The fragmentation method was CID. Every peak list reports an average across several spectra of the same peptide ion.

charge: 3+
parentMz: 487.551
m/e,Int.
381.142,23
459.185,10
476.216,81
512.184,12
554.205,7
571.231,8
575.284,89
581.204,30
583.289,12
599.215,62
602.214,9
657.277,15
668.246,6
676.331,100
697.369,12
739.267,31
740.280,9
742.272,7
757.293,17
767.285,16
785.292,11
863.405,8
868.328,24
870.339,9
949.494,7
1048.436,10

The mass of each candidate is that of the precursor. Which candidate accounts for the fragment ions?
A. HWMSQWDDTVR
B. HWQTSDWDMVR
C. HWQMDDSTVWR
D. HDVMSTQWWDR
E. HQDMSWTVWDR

Best fit: E

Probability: 0.99
Interpreted peaks:
* 381.14 = b3
* 476.22 = y3
* 512.18 = b4
* 575.28 = y4
* 581.20 = b5-H2O
* 599.22 = b5
* 676.33 = y5
* 757.29 = a6
* 767.29 = b6-H2O
* 785.29 = b6
* 868.33 = b7-H2O